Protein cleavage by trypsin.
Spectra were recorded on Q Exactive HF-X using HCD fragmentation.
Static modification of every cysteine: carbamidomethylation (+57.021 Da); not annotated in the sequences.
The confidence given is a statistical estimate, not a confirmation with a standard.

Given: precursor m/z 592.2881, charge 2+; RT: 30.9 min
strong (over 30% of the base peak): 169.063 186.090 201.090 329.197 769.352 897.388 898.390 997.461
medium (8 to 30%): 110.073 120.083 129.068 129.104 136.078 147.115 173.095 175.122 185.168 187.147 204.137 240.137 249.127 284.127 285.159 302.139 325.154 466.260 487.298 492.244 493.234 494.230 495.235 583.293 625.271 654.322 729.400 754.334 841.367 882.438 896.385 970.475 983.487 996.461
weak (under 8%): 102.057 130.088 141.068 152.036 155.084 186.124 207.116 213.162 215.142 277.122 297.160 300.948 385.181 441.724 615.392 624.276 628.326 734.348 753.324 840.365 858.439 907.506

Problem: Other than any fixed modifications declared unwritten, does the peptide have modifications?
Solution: Modifications to report: none.

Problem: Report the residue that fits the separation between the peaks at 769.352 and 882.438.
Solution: The residue matching the gap of 113.086 is leucine or isoleucine (L/I), residue mass 113.084.

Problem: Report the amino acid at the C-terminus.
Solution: R, arginine.

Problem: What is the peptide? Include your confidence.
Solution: AETLDGMHPGR
How sure: 99%

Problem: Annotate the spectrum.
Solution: y1 (175.122) | y3 (329.197) | y4 (466.260) | y6 (654.322) | y7 (769.352) | y7++ (385.181) | y8 (882.438) | y8++ (441.724) | y9 (983.487) | y9++ (492.244) | b2 (201.090) | b3 (302.139) | b3-H2O (284.127) | a2 (173.095) | immonium E (102.057) | immonium H (110.073)